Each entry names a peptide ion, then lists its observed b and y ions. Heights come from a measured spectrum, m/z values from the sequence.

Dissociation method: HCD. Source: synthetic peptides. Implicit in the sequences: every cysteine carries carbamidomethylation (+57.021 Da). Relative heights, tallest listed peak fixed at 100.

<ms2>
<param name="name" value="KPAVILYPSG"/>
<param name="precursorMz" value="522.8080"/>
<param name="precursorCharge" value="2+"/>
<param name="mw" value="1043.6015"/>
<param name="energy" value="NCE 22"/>
<mzs>260.124 393.250 396.261 423.187 441.776 485.292 509.345 536.271 622.429 649.356 785.492</mzs>
<intensities>87 6 11 12 14 16 6 2 16 6 100</intensities>
<assignment>"y3" "b7²⁺" "b4" "y4" "b8²⁺" "b9²⁺" "b5" "y5" "b6" "y6" "b7"</assignment>
</ms2>

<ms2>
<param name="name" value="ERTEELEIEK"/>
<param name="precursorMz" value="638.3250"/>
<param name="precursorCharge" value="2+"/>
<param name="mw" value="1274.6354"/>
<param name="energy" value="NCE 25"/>
<mzs>147.113 573.804 887.411 1000.495 1129.537</mzs>
<intensities>50 100 100 50 50</intensities>
<assignment>"y1" "y9²⁺" "b7" "b8" "b9"</assignment>
</ms2>

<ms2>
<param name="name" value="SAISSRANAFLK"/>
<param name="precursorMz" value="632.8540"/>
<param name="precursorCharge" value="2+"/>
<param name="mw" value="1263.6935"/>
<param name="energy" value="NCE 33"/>
<mzs>147.113 159.076 260.197 272.160 359.193 394.206 407.265 429.725 453.761 478.302 497.277 503.259 553.819 589.338 592.345 602.326 663.382 673.363 787.406 858.443 906.516 993.548 1005.511 1106.632 1118.595</mzs>
<intensities>74 17 49 10 4 9 11 19 1 5 6 2 17 7 2 6 4 4 15 81 7 32 100 11 39</intensities>
<assignment>"y1" "b2" "y2" "b3" "b4" "b8²⁺" "y3" "b9²⁺" "y8²⁺" "y4" "y9²⁺" "b10²⁺" "y10²⁺" "y11²⁺" "y5" "b6" "y6" "b7" "b8" "b9" "y8" "y9" "b10" "y10" "b11"</assignment>
</ms2>

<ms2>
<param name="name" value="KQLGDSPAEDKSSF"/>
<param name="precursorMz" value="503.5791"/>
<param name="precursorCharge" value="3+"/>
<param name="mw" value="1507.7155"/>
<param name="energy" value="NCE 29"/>
<mzs>166.086 253.118 257.161 315.166 340.150 356.661 363.693 370.245 399.211 427.266 440.706 463.733 468.245 484.222 542.293 583.272 585.293 628.810 629.325 672.326 712.315 783.352 797.415 880.405</mzs>
<intensities>18 4 2 6 1 2 16 7 4 2 93 2 7 7 18 32 1 4 100 9 57 37 14 9</intensities>
<assignment>"y1" "y2" "b2" "b6²⁺" "y3" "y6²⁺" "b7²⁺" "b3" "b8²⁺" "b4" "y8²⁺" "b9²⁺" "y4" "y9²⁺" "b5" "y5" "b11²⁺" "b12²⁺" "b6" "b13²⁺" "y6" "y7" "b8" "y8"</assignment>
</ms2>

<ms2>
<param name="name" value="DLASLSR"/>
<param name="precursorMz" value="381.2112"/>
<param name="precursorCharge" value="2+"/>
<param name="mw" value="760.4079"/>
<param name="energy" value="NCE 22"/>
<mzs>175.119 229.118 262.151 267.156 300.155 375.235 462.267 533.304</mzs>
<intensities>1 30 4 1 5 6 36 100</intensities>
<assignment>"y1" "b2" "y2" "y5²⁺" "b3" "y3" "y4" "y5"</assignment>
</ms2>